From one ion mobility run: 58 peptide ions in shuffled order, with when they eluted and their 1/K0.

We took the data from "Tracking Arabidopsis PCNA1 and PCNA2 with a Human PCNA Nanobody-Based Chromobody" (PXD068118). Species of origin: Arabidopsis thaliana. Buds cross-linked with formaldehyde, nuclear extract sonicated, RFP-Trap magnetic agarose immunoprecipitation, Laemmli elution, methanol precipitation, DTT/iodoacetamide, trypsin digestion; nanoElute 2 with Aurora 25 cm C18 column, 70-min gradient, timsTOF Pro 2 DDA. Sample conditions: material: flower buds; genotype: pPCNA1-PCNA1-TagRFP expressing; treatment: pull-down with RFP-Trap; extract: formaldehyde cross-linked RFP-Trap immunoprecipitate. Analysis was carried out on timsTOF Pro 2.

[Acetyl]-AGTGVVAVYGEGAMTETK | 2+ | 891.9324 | 50.5 min | 1.170
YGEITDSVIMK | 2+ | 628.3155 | 39.6 min | 0.907
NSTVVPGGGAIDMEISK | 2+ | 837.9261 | 45.7 min | 1.033
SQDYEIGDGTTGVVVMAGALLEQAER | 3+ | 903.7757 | 78.0 min | 1.131
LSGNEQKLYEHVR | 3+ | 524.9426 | 15.4 min | 0.805
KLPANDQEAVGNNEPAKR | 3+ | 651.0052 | 12.2 min | 0.900
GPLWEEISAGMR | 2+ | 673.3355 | 64.0 min | 0.919
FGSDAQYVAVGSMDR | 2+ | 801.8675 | 36.1 min | 1.010
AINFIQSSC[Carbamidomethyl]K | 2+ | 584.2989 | 30.7 min | 0.888
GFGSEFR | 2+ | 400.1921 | 23.0 min | 0.759
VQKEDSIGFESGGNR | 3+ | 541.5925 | 16.8 min | 0.808
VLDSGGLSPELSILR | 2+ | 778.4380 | 66.2 min | 1.036
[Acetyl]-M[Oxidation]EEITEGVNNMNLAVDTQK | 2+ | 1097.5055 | 55.8 min | 1.218
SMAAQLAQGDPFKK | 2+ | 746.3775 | 36.4 min | 1.047
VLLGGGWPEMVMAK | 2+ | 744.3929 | 70.1 min | 1.033
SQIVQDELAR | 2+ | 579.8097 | 23.3 min | 0.879
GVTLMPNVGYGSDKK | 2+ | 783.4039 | 36.1 min | 1.039
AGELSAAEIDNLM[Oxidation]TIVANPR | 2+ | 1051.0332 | 65.0 min | 1.187
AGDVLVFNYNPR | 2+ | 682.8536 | 50.1 min | 0.954
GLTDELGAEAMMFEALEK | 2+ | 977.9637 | 77.1 min | 1.135
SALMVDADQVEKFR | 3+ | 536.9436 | 44.4 min | 0.864
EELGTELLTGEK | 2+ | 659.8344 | 43.8 min | 0.938
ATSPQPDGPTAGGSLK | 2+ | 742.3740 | 15.5 min | 0.972
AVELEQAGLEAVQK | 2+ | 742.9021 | 39.9 min | 0.994
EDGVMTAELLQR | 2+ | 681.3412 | 44.5 min | 0.960
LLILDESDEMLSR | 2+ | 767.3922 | 64.6 min | 1.022
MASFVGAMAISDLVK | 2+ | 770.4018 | 73.7 min | 1.033
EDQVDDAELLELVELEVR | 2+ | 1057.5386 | 77.4 min | 1.179
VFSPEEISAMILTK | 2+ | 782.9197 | 75.3 min | 1.021
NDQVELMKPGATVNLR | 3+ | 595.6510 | 39.8 min | 0.867
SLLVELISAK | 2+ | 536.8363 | 67.8 min | 0.856
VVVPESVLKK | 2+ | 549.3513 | 27.7 min | 0.882
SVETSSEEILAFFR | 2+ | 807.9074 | 75.2 min | 1.018
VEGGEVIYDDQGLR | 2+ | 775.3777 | 32.2 min | 0.990
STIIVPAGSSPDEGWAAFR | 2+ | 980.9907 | 62.9 min | 1.121
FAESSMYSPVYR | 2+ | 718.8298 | 35.5 min | 0.966
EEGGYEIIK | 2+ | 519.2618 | 25.5 min | 0.828
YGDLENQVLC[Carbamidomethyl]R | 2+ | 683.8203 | 33.5 min | 0.952
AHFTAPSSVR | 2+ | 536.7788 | 15.0 min | 0.856
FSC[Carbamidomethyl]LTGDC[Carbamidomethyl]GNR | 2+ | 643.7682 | 17.5 min | 0.909
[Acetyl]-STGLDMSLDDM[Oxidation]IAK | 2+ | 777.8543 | 55.0 min | 1.064
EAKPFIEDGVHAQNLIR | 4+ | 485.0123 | 40.5 min | 0.849
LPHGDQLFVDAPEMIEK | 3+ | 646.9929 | 58.5 min | 0.849
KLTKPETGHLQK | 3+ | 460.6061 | 11.4 min | 0.778
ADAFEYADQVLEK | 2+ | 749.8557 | 55.6 min | 1.002
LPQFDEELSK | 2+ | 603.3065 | 38.9 min | 0.882
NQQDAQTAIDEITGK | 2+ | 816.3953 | 40.5 min | 1.024
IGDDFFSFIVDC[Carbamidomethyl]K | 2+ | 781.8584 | 76.1 min | 1.029
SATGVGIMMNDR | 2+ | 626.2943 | 30.9 min | 0.918
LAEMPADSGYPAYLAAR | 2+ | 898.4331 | 48.7 min | 1.097
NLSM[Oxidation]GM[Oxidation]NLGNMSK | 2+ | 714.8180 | 19.0 min | 0.964
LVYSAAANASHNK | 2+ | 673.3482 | 13.4 min | 1.022
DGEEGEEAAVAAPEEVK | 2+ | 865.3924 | 23.2 min | 1.040
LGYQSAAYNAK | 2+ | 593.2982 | 16.8 min | 0.908
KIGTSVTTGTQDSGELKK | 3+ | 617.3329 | 13.5 min | 0.870
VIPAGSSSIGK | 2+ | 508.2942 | 16.5 min | 0.829
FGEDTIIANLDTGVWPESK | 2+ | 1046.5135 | 71.8 min | 1.186
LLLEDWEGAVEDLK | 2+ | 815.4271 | 73.6 min | 1.048